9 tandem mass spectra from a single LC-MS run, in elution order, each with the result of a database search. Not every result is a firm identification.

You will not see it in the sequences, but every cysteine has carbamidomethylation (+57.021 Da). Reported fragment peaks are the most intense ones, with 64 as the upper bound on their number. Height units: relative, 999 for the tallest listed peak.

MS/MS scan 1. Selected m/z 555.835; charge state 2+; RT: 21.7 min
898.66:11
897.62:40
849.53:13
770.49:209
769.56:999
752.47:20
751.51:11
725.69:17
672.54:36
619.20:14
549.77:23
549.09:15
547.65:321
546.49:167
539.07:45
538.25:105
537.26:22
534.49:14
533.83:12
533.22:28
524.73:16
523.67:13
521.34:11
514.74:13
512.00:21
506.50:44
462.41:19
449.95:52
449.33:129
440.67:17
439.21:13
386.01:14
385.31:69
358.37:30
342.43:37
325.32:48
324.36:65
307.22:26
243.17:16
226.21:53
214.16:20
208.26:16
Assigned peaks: 462.41 = y4 | 672.54 = y6 | 769.56 = y7 | 385.31 = y7++ | 897.62 = y8 | 449.33 = y8++ | 506.50 = y9++ | 214.16 = b2 | 342.43 = b3 | 358.37 = y3-NH3 | 752.47 = y7-NH3 | 324.36 = b3-H2O | 770.49 = y7 M+1 | 898.66 = y8 M+1
Top hit: VNKPPISLSR
Conf.: low, 50%
Alternative assignments: VNKPPLSLSR (low, 50%)
The I/L forms fit the peaks equally well.

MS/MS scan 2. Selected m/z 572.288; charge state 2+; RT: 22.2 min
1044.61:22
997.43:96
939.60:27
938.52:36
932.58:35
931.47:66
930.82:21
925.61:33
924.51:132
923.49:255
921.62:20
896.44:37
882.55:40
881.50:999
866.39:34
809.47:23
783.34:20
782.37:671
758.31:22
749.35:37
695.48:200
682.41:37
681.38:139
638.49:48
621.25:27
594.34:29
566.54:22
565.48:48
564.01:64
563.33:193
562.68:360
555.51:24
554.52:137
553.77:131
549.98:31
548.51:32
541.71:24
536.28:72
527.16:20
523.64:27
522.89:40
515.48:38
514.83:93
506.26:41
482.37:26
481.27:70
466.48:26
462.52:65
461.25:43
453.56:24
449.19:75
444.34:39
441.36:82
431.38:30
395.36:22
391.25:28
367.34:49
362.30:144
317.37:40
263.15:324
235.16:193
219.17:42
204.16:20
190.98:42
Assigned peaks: 395.36 = y3 | 638.49 = y5 | 695.48 = y6 | 782.37 = y7 | 881.50 = y8 | 441.36 = y8++ | 1044.61 = y9 | 263.15 = b2 | 362.30 = b3 | 449.19 = b4 | 749.35 = b7 | 896.44 = b8 | 997.43 = b9 | 431.38 = b4-H2O | 235.16 = a2 | 563.33 = parent-H2O++ | 783.34 = y7 M+1 | 882.55 = y8 M+1
Top hit: VYVSGDQFTK
Conf.: very high, 99%
Alternative assignments: nothing close
Calculated monoisotopic mass: 1142.5608 Da
Intensity explained: 55%
Bond coverage: 8 of 9
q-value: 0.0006

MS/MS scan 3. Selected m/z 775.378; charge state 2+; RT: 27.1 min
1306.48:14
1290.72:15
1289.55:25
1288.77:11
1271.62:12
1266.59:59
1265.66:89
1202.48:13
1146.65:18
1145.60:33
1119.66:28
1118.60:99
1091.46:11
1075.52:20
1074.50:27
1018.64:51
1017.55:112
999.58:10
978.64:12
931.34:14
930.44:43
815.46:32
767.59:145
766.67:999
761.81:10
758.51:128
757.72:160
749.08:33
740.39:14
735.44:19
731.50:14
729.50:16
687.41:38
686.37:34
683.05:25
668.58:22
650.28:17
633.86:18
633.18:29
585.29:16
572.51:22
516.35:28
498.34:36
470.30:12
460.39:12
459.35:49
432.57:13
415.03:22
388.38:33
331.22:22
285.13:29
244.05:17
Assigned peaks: 331.22 = y3 | 388.38 = y4 | 459.35 = y5 | 572.51 = y6 | 687.41 = y7 | 815.46 = y8 | 930.44 = y9 | 1017.55 = y10 | 1118.60 = y11 | 1265.66 = y12 | 683.05 = y13++ | 285.13 = b3 | 516.35 = b5-NH3 | 1074.50 = b10-NH3 | 1145.60 = b11-NH3 | 1289.55 = b13-NH3 | 766.67 = parent-H2O++ | 460.39 = y5 M+1 | 931.34 = y9 M+1 | 1018.64 = y10 M+1 | 1075.52 = b10-NH3 M+1 | 1119.66 = y11 M+1 | 1146.65 = b11-NH3 M+1 | 1266.59 = y12 M+1 | 1290.72 = b13-NH3 M+1
Top hit: QGVFTSDQDIAGSPK
Conf.: very high, 99%
Alternative assignments: nothing close
Calculated monoisotopic mass: 1548.7420 Da
Intensity explained: 69%
Bond coverage: 11 of 14
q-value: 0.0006

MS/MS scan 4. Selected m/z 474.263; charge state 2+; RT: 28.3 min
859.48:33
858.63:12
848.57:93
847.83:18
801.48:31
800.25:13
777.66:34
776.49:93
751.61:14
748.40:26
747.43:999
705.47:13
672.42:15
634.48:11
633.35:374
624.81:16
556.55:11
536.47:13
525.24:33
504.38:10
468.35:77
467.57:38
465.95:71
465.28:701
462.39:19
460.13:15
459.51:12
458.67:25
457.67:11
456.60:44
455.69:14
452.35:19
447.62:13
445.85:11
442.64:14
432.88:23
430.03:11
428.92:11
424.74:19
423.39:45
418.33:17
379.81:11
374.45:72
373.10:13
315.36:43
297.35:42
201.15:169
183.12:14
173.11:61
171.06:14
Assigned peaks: 423.39 = y3 | 633.35 = y5 | 747.43 = y6 | 374.45 = y6++ | 848.57 = y7 | 201.15 = b2 | 315.36 = b3 | 525.24 = b5 | 801.48 = b7 | 297.35 = b3-H2O | 173.11 = a2 | 465.28 = parent-H2O++ | 634.48 = y5 M+1 | 748.40 = y6 M+1
Top hit: VTNPLFEK
Conf.: very high, 99%
Alternative assignments: nothing close
Calculated monoisotopic mass: 946.5124 Da
Intensity explained: 77%
Bond coverage: 5 of 7
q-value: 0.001

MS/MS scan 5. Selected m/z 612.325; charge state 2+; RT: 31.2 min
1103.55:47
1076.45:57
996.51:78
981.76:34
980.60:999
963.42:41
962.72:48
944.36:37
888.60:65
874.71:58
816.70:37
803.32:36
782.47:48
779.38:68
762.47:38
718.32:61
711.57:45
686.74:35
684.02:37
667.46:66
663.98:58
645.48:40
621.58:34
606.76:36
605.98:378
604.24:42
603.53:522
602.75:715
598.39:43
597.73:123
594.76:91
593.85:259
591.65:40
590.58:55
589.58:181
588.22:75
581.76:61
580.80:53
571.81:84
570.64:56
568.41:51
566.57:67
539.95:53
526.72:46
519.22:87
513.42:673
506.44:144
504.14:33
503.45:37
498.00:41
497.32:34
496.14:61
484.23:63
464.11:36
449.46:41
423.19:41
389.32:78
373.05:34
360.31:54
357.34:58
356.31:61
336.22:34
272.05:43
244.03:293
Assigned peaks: 244.03 = y2 | 888.60 = y8 | 513.42 = y9++ | 336.22 = b3 | 621.58 = b6 | 980.60 = b9 | 962.72 = b9-H2O | 506.44 = y4 or b5 | 981.76 = b9 M+1
Top hit: VVHGIDPFDPK
Conf.: very high, 98%
Alternative assignments: nothing close
Calculated monoisotopic mass: 1222.6346 Da
Intensity explained: 33%
Bond coverage: 4 of 10
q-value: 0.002

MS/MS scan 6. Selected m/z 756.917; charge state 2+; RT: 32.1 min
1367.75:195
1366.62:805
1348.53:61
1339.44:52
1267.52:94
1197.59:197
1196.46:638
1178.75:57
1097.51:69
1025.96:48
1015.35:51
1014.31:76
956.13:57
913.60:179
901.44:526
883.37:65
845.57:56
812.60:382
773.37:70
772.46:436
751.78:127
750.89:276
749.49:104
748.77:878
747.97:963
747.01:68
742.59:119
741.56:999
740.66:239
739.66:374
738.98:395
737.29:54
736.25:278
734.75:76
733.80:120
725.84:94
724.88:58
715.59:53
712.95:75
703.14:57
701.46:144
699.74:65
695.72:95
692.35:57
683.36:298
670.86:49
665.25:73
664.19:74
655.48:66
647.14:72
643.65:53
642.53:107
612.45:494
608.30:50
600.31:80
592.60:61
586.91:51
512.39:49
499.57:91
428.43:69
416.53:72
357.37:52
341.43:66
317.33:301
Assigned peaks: 317.33 = y3 | 612.45 = y6 | 741.56 = y7 | 812.60 = y8 | 913.60 = y9 | 664.19 = y14++ | 357.37 = b4 | 600.31 = b7 | 701.46 = b8 | 772.46 = b9 | 901.44 = b10 | 1097.51 = b12 | 683.36 = b8-H2O | 1178.75 = b13-H2O | 747.97 = parent-H2O++ | 742.59 = y7 M+1 | 773.37 = b9 M+1
Top hit: DAVAAATTAEPVVAVK
Conf.: very high, 99%
Alternative assignments: nothing close
Calculated monoisotopic mass: 1511.8195 Da
Intensity explained: 43%
Bond coverage: 8 of 15
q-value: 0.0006

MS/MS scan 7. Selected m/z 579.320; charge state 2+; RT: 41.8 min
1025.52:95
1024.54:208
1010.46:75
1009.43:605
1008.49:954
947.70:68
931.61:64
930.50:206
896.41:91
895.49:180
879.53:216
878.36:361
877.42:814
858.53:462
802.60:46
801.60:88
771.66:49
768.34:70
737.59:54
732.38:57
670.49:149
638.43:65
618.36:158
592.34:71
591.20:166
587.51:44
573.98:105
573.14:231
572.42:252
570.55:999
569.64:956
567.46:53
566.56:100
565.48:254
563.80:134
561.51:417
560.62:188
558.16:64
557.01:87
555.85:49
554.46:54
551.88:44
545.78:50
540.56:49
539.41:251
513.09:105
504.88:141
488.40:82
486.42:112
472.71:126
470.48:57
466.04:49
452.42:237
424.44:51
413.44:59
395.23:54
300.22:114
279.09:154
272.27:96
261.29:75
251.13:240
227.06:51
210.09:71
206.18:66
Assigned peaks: 573.14 = y5 | 670.49 = y6 | 771.66 = y7 | 858.53 = y8 | 486.42 = y9++ | 300.22 = b2 | 488.40 = b4 | 470.48 = b4-H2O | 272.27 = a2 | 570.55 = parent-H2O++ | 573.98 = y5 M+1
Top hit: WLSTPLDVAR
Conf.: very high, 98%
Alternative assignments: nothing close
Calculated monoisotopic mass: 1156.6241 Da
Intensity explained: 21%
Bond coverage: 5 of 9
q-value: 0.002

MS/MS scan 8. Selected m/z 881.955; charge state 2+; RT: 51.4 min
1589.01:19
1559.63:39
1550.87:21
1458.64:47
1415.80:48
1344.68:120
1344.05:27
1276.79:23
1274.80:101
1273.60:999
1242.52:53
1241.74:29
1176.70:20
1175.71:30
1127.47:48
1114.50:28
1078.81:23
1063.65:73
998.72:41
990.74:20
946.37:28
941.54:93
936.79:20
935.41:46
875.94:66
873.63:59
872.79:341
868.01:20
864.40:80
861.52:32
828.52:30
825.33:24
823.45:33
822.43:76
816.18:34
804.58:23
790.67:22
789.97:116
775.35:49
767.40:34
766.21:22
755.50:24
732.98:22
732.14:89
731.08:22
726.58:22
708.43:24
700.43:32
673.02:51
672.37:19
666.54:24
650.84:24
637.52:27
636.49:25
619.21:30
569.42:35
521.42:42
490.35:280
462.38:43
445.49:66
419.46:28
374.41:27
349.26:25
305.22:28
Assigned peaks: 305.22 = y3 | 521.42 = y5 | 822.43 = y7 | 935.41 = y8 | 1063.65 = y9 | 1273.60 = y11 | 637.52 = y11++ | 1344.68 = y12 | 673.02 = y12++ | 1415.80 = y13 | 708.43 = y13++ | 789.97 = y14++ | 490.35 = b5 | 700.43 = b7 | 828.52 = b8 | 941.54 = b9 | 1127.47 = b10 | 1242.52 = b11 | 1458.64 = b13 | 1559.63 = b14 | 619.21 = y6-NH3 | 569.42 = b6-H2O | 462.38 = a5 | 672.37 = a7 | 872.79 = parent-H2O++ | 823.45 = y7 M+1 | 1274.80 = y11 M+1
Top hit: ALYAAPIQIWDSETGK
Conf.: very high, 99%
Alternative assignments: nothing close
Calculated monoisotopic mass: 1761.8938 Da
Intensity explained: 71%
Bond coverage: 11 of 15
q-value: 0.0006

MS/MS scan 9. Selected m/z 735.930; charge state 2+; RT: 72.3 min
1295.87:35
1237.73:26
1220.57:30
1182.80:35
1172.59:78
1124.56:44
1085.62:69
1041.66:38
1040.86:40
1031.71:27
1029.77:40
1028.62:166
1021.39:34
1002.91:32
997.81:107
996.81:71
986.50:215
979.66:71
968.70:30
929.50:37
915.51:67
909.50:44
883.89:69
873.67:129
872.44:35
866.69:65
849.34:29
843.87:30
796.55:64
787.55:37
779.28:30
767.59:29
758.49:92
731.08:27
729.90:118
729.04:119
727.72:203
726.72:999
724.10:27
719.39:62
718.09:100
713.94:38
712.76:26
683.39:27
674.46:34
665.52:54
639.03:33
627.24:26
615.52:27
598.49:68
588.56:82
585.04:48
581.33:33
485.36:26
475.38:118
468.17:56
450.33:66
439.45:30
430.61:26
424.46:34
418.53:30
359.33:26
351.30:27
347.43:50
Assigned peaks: 347.43 = y3 | 418.53 = y4 | 475.38 = y5 | 588.56 = y6 | 758.49 = y8 | 873.67 = y9 | 986.50 = y10 | 1085.62 = y11 | 485.36 = b5 | 598.49 = b6 | 996.81 = b10 | 1237.73 = b13 | 581.33 = b6-NH3 | 767.59 = b8-NH3 | 866.69 = b9-NH3 | 979.66 = b10-NH3 | 726.72 = parent-H2O++
Top hit: QGLSVIDAVIGALSK
Conf.: very high, 99%
Alternative assignments: nothing close
Calculated monoisotopic mass: 1469.8453 Da
Intensity explained: 47%
Bond coverage: 9 of 14
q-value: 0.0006

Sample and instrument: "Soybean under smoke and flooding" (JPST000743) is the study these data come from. Gel-free/label-free proteomics of soybean root including hypocotyl; protein extraction, tryptic digestion, nanoLC-MS/MS on an LTQ Orbitrap. Recorded for this sample: organism: Glycine max. Proteins were digested with trypsin. Run on LTQ Orbitrap. Fragment m/z values are accurate only to about 0.5.